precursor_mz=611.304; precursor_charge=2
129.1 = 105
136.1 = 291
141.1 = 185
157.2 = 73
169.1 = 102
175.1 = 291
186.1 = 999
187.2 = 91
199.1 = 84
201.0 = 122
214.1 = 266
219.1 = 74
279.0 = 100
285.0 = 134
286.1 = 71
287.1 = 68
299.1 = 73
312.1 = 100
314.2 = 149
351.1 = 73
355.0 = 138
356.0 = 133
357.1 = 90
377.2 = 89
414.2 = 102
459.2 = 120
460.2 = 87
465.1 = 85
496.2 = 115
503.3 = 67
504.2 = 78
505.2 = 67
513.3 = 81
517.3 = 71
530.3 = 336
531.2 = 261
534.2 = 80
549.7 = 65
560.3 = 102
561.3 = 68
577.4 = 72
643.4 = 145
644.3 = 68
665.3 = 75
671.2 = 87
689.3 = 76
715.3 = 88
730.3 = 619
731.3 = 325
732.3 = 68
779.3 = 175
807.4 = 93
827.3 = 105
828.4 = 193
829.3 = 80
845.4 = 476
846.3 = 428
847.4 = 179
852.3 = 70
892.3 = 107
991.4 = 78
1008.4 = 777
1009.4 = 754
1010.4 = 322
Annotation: y_1 +R 175.1, y_2 +H 312.1, y_3 +F 459.2, y_4 +A 530.3, y_5 +L 643.4, y_6 +S 730.3, y_7 +D 845.4, y_8 +Y 1008.4, b_2 +NV 214.1, b_3 +Y 377.2, y_1-H2O 157.2, y_4-NH3 513.3, y_7-NH3 828.4, y_8-NH3 991.4, a_2 186.1, imm Y 136.1, y_5 isotope 644.3, y_6 isotope 731.3, y_7-NH3 isotope 829.3
Best match: NVYDSLAFHR
Assignment confidence: 99%
PTMs: none
Calculated mass: 1220.5938 Da
Cleavages seen: 8 of 9
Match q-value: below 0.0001
Order not shown by the fragments: N1-V2

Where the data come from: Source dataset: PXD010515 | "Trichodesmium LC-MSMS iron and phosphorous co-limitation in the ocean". organism=Trichodesmium erythraeum IMS101. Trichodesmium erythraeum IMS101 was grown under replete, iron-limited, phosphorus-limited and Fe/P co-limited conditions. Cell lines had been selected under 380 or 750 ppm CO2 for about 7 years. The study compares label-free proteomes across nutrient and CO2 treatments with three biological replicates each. Sample details: strain: IMS101. The proteins underwent trypsin digestion. MS instrument: Orbitrap Fusion. Fragment masses are of low resolution, good to about 0.5 m/z.